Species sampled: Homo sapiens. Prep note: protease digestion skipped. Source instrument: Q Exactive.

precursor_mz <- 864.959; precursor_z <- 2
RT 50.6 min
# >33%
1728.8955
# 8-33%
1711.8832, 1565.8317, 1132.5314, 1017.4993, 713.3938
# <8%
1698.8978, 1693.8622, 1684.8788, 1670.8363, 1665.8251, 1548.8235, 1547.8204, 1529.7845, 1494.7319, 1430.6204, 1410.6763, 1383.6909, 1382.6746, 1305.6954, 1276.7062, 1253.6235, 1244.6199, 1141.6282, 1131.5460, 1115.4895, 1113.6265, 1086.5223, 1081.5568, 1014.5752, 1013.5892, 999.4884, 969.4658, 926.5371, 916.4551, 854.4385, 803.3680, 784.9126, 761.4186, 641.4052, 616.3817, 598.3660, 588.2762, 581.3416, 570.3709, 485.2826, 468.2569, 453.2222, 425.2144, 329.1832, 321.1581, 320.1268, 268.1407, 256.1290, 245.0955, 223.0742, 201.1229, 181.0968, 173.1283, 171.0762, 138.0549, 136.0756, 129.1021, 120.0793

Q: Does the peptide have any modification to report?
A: The answer is no.

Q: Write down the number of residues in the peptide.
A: Residue count: 14.

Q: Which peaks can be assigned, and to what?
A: y3 = 425.2144 | y4 = 588.2762 | y6 = 803.3680 | y7 = 916.4551 | y8 = 1017.4993 | y9 = 1131.5460 | y10 = 1244.6199 | b2 = 201.1229 | b3 = 329.1832 | b4 = 485.2826 | b5 = 598.3660 | b8 = 926.5371 | b9 = 1013.5892 | b10 = 1141.6282 | b13 = 1547.8204 | y2-NH3 = 321.1581 | y8-H2O = 999.4884 | y11-NH3 = 1383.6909 | b4-NH3 = 468.2569 | b5-NH3 = 581.3416 | a2 = 173.1283 | a5 = 570.3709 | p = 1728.8955 | immonium Y = 136.0756 | b13+i = 1548.8235

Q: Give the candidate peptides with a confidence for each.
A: SLQRLNTLSQYSRY
ID confidence: secure, 99%

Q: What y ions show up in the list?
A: y3, y4, y6, y7, y8, y9 and y10.